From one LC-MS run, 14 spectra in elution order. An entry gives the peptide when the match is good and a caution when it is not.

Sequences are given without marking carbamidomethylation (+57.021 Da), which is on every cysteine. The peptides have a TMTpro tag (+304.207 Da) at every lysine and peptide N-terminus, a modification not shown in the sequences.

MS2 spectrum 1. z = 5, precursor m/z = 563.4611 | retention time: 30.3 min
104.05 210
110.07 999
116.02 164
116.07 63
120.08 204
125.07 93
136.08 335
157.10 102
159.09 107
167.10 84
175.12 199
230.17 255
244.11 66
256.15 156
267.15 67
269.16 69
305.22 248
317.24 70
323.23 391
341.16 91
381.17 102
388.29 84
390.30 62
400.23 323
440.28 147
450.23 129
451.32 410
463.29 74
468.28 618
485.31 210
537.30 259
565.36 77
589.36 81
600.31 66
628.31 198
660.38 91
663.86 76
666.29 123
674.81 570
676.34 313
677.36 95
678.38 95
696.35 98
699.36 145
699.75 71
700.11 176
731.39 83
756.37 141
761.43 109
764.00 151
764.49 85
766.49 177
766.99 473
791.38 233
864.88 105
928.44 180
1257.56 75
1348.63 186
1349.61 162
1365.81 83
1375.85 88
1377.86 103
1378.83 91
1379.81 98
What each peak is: 104.05 = M immonium | 110.07 = H immonium | 120.08 = F immonium | 136.08 = Y immonium | 159.09 = W immonium | 175.12 = y_1 | 244.11 = int(WG) | 305.22 = cleaved tag | 341.16 = int(PWG) | 381.17 = int(WGH) | 400.23 = y_3 | 440.28 = a_1 | 468.28 = b_1 | 600.31 = a_2 | 628.31 = b_2 | 666.29 = y_11-NH3++ | 674.81 = y_11++ | 676.34 = y_5 | 699.36 = b_3 | 756.37 = b_4 | 791.38 = y_6 | 864.88 = y_14++ | 928.44 = y_7 | 1348.63 = y_11
Putative peptide: YCAGTMPWGHPGEHHDFEPQR (99%)

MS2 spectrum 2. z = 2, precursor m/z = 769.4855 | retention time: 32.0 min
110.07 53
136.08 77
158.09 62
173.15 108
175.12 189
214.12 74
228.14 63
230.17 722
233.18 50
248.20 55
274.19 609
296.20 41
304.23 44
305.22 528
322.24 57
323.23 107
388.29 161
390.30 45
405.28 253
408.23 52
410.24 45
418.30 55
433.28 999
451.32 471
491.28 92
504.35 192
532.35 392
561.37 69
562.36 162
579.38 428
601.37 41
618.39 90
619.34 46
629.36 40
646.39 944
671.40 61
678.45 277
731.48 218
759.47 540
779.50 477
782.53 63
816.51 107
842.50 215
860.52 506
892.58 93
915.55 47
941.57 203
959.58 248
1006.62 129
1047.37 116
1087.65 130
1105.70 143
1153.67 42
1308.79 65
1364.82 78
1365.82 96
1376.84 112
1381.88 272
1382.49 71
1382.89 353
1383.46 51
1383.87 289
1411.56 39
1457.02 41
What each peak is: 214.12 = int(VN) | 228.14 = int(NI) | 305.22 = cleaved tag | 405.28 = a_1 | 433.28 = b_1 | 451.32 = y_1 | 504.35 = a_2 | 532.35 = b_2 | 561.37 = y_2-H2O | 562.36 = y_2-NH3 | 579.38 = y_2 | 618.39 = a_3 | 629.36 = b_3-NH3 | 646.39 = b_3 | 678.45 = y_3 | 731.48 = a_4 | 759.47 = b_4 | 779.50 = y_4 | 842.50 = b_5-H2O | 860.52 = b_5 | 892.58 = y_5 | 941.57 = b_6-H2O | 959.58 = b_6 | 1006.62 = y_6 | 1087.65 = b_7 | 1105.70 = y_7
Putative peptide: QVNITVQK (99%)

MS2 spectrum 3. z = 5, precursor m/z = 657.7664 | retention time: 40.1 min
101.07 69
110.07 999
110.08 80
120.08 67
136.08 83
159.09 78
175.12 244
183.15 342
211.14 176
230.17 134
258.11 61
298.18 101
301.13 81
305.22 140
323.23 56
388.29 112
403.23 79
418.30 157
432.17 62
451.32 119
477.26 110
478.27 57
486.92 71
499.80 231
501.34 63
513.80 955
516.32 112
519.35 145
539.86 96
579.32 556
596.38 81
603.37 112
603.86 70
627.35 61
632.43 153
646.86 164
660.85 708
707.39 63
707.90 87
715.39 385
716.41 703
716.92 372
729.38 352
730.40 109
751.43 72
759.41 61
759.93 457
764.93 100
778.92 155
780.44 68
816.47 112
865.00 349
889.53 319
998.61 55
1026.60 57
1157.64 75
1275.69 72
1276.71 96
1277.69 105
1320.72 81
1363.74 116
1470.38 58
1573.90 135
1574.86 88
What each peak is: 101.07 = Q immonium | 110.07 = H immonium | 136.08 = Y immonium | 175.12 = y_1 | 183.15 = int(PL-CO) | 211.14 = int(PL) | 258.11 = int(QE) | 298.18 = int(PLS) | 301.13 = int(YH) | 305.22 = cleaved tag | 403.23 = y_3 | 418.30 = b_1 | 432.17 = int(HMY) | 501.34 = b_2-H2O | 513.80 = b_6++ | 516.32 = y_4 | 519.35 = b_2 | 579.32 = b_7++ | 603.37 = y_7++ | 627.35 = y_5-NH3 | 632.43 = b_3 | 660.85 = b_8++ | 707.90 = y_9-NH3++ | 716.41 = y_9++ | 729.38 = b_9++ | 759.93 = y_10++ | 778.92 = b_10++ | 816.47 = y_11++ | 865.00 = y_12++ | 889.53 = b_5 | 1026.60 = b_6 | 1157.64 = b_7
Putative peptide: LTIQEHMYHVPLSPEKEQLLDR (99%)

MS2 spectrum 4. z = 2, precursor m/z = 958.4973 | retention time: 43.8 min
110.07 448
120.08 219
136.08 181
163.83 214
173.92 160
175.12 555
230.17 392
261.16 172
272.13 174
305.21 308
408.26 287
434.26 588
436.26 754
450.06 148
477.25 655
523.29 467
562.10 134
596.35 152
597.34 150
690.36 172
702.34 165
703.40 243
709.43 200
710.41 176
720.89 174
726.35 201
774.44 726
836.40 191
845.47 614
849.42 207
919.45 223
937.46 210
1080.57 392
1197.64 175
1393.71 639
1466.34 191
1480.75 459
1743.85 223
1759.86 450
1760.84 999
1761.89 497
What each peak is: 120.08 = F immonium | 175.12 = y_1 | 261.16 = int(LF) | 272.13 = y_2-NH3 | 305.21 = cleaved tag | 408.26 = a_1 | 436.26 = b_1 | 477.25 = y_4 | 523.29 = b_2 | 702.34 = y_6-NH3 | 836.40 = b_5 | 849.42 = y_7-NH3 | 919.45 = b_6-H2O | 937.46 = b_6 | 1080.57 = y_9 | 1197.64 = b_8 | 1393.71 = y_12 | 1480.75 = y_13
Putative peptide: MSPSETLFLESTNR (90%)

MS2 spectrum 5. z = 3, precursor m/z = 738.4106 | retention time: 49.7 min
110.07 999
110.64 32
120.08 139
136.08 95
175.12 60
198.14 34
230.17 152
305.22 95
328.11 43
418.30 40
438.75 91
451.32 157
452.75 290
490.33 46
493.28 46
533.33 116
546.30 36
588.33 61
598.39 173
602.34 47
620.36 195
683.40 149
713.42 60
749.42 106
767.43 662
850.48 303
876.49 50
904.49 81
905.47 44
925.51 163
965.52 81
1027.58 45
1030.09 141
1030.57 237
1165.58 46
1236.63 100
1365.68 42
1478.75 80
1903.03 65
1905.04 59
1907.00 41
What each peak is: 110.07 = H immonium | 120.08 = F immonium | 305.22 = cleaved tag | 328.11 = int(PDD) | 418.30 = b_1 | 451.32 = y_1 | 452.75 = b_5++ | 533.33 = b_2 | 588.33 = b_8++ | 598.39 = y_2 | 602.34 = b_3-H2O | 620.36 = b_3 | 713.42 = y_3 | 749.42 = b_4-H2O | 767.43 = b_4 | 876.49 = a_5 | 904.49 = b_5 | 925.51 = y_5
Putative peptide: IDSFHITGLPDDFK (99%)
Likely interfering peptide: KLEAAEDIAYQLSR, 3+, precursor 739.09. Ions: 175.12 = y_1 | 850.48 = y_7 | 965.52 = y_8 | 1236.63 = y_11 | 1365.68 = y_12 | 1478.75 = y_13

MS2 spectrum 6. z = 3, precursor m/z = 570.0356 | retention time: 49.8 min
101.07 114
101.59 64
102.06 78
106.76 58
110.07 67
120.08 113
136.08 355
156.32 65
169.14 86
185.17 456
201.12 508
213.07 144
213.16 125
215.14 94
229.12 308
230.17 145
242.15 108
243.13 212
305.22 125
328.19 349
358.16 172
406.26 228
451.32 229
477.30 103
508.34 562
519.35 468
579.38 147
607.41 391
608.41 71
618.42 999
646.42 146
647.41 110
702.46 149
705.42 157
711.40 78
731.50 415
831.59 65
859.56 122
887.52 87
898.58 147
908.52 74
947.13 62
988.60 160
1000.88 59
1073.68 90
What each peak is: 101.07 = Q immonium | 102.06 = E immonium | 185.17 = int(IV-CO) | 213.16 = int(IV) | 215.14 = int(EI-CO) | 242.15 = int(LQ) | 243.13 = int(EI) | 305.22 = cleaved tag | 406.26 = b_1 | 451.32 = y_1 | 508.34 = y_2 | 519.35 = b_2 | 607.41 = y_3 | 618.42 = b_3 | 731.50 = b_4 | 859.56 = b_5 | 988.60 = b_6
Putative peptide: TIVLQEIVGK (99%)

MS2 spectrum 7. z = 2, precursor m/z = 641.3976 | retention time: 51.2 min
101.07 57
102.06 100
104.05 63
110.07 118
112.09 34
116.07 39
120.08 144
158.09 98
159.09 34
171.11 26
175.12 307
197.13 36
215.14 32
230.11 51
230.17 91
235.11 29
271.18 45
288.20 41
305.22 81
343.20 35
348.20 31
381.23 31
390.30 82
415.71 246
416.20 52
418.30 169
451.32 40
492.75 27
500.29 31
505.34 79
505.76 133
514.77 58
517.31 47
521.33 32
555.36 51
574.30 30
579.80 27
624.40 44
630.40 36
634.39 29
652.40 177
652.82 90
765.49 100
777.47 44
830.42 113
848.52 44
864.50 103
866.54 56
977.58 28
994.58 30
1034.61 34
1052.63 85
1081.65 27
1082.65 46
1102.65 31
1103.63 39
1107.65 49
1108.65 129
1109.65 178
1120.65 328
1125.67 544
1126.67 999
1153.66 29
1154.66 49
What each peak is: 101.07 = Q immonium | 112.09 = R-NH3 immonium | 120.08 = F immonium | 158.09 = y_1-NH3 | 175.12 = y_1 | 271.18 = y_2-NH3 | 288.20 = y_2 | 305.22 = cleaved tag | 343.20 = int(LTQ) | 390.30 = a_1 | 418.30 = b_1 | 500.29 = y_4-NH3 | 505.34 = b_2 | 517.31 = y_4 | 624.40 = a_3 | 630.40 = y_5 | 634.39 = b_3-H2O | 652.40 = b_3 | 765.49 = b_4 | 777.47 = y_6 | 848.52 = b_5-H2O | 864.50 = y_7 | 866.54 = b_5 | 977.58 = b_6-NH3 | 994.58 = b_6
Putative peptide: LSFLTQLR (99%)

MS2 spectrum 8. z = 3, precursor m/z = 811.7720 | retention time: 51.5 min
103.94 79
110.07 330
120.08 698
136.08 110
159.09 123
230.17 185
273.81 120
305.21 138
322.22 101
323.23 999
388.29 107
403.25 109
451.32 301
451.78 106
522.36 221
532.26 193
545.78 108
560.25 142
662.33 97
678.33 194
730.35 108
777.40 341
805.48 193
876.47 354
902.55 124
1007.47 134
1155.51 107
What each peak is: 159.09 = W immonium | 403.25 = y_4++ | 451.32 = y_1 | 451.78 = y_5++ | 522.36 = y_2 | 678.33 = b_3 | 777.40 = b_4 | 805.48 = y_4 | 876.47 = b_5 | 902.55 = y_5
Putative peptide: EDEVVVNDVDLPPWAK (90%)

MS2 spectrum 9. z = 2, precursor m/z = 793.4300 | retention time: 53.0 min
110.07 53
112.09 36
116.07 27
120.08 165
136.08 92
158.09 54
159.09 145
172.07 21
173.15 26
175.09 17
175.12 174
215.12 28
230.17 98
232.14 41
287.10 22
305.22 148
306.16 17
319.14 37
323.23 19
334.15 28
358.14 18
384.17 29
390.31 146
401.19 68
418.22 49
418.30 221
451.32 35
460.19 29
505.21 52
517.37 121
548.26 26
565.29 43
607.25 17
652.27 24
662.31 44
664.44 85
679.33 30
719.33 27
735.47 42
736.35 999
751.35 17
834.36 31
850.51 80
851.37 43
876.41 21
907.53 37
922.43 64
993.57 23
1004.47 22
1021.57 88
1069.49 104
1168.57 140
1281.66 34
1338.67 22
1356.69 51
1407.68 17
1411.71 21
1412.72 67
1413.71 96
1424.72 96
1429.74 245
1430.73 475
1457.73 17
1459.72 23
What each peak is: 112.09 = R-NH3 immonium | 120.08 = F immonium | 158.09 = y_1-NH3 | 159.09 = W immonium | 172.07 = int(GN) | 175.12 = y_1 | 215.12 = y_2-NH3 | 232.14 = y_2 | 287.10 = int(DGN) | 305.22 = cleaved tag | 319.14 = int(GNF) | 358.14 = int(ADGN) | 390.31 = a_1 | 401.19 = y_3-NH3 | 418.22 = y_3 | 418.30 = b_1 | 517.37 = b_2 | 548.26 = y_4-NH3 | 565.29 = y_4 | 662.31 = y_5-NH3 | 664.44 = b_3 | 679.33 = y_5 | 719.33 = y_6-NH3 | 735.47 = b_4 | 736.35 = y_6 | 834.36 = y_7-NH3 | 850.51 = b_5 | 851.37 = y_7 | 907.53 = b_6 | 922.43 = y_8 | 993.57 = a_7 | 1021.57 = b_7 | 1069.49 = y_9 | 1168.57 = y_10 | 1411.71 = b_10
Putative peptide: IVFADGNFWGR (99%)

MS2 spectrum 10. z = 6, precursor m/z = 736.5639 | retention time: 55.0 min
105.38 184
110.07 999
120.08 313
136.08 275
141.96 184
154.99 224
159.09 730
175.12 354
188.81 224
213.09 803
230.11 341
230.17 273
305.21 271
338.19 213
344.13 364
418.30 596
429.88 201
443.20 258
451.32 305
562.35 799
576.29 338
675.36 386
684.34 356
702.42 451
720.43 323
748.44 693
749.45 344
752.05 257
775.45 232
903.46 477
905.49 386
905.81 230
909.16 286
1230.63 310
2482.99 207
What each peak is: 110.07 = H immonium | 120.08 = F immonium | 136.08 = Y immonium | 159.09 = W immonium | 175.12 = y_1 | 213.09 = int(PD) | 230.11 = int(TQ) | 305.21 = cleaved tag | 338.19 = y_2 | 344.13 = int(PDM) | 418.30 = b_1 | 443.20 = int(PDMV) | 562.35 = b_3 | 576.29 = y_4 | 675.36 = y_5 | 684.34 = y_11++ | 748.44 = b_4 | 1230.63 = y_10
Putative peptide: ISGWTQALPDMVVSHLFGKEEIHNNVEVVHTYR (90%)

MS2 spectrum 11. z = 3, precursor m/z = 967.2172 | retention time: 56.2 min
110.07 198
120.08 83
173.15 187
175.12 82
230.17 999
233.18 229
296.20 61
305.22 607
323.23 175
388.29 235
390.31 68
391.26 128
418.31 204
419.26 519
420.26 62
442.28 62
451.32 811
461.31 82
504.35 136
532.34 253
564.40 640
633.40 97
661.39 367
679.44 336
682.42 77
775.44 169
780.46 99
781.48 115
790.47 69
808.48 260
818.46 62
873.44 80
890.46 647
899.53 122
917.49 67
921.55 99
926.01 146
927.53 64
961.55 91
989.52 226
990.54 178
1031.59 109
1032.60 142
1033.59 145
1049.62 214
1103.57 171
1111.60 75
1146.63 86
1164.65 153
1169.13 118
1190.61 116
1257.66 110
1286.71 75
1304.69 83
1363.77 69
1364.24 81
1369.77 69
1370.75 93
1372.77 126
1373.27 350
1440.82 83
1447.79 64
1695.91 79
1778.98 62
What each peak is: 305.22 = cleaved tag | 391.26 = a_1 | 419.26 = b_1 | 451.32 = y_1 | 504.35 = a_2 | 532.34 = b_2 | 564.40 = y_2 | 633.40 = a_3 | 661.39 = b_3 | 679.44 = y_3 | 775.44 = b_4 | 790.47 = y_4-H2O | 808.48 = y_4 | 873.44 = b_5-NH3 | 890.46 = b_5 | 917.49 = b_11-NH3++ | 921.55 = y_5 | 926.01 = b_11++ | 961.55 = prec-NH3+++ | 989.52 = b_6 | 1032.60 = y_6-NH3 | 1049.62 = y_6 | 1103.57 = b_7 | 1111.60 = y_14-NH3++ | 1146.63 = y_7-H2O | 1164.65 = y_7 | 1190.61 = b_8
Putative peptide: NLENDVNSLKDQLEDLK (99%)

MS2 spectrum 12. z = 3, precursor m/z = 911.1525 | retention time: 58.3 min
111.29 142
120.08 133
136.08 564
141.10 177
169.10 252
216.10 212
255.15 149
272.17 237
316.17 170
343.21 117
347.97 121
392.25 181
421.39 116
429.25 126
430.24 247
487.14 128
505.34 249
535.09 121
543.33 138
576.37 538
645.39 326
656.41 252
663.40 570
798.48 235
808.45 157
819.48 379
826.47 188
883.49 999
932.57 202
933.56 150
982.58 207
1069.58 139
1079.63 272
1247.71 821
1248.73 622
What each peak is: 120.08 = F immonium | 136.08 = Y immonium | 141.10 = int(PA-CO) | 169.10 = int(PA) | 216.10 = int(SQ) | 255.15 = y_2-NH3 | 272.17 = y_2 | 316.17 = int(PAF) | 343.21 = y_3 | 392.25 = b_1 | 429.25 = int(PAFL) | 430.24 = y_4 | 505.34 = b_2 | 543.33 = y_5 | 576.37 = b_3 | 645.39 = b_4-H2O | 656.41 = y_6 | 663.40 = b_4 | 808.45 = b_5-H2O | 819.48 = y_7 | 826.47 = b_5 | 883.49 = b_6 | 932.57 = y_8 | 1069.58 = b_8 | 1079.63 = y_9 | 1247.71 = y_11
Putative peptide: SLASYGVSQDGDPAFLYLLSAPR (99%)

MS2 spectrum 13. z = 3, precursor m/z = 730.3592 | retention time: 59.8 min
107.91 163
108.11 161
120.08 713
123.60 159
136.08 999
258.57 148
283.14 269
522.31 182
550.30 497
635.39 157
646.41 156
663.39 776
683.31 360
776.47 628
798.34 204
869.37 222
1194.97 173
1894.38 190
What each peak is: 120.08 = F immonium | 136.08 = Y immonium | 522.31 = a_2 | 550.30 = b_2 | 635.39 = a_3 | 663.39 = b_3 | 683.31 = y_5 | 776.47 = b_4 | 798.34 = y_6 | 869.37 = y_7
Putative peptide: NMLLYFAYADYEESR (90%)

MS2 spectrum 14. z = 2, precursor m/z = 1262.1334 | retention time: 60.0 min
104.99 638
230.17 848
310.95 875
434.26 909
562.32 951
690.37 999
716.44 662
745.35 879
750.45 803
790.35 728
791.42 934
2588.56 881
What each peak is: 434.26 = b_1 | 562.32 = b_2 | 690.37 = b_3 | 791.42 = b_4
Putative peptide: EQQTAYNTLMEVSASMLFR (60%)

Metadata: The sample was sourced from Mus musculus. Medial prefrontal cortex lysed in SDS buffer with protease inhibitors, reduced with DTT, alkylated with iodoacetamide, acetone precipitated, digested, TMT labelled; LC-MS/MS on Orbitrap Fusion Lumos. Recorded for this sample: material: medial prefrontal cortex. The enzyme used for digestion was trypsin. The spectra were recorded on Orbitrap Fusion Lumos.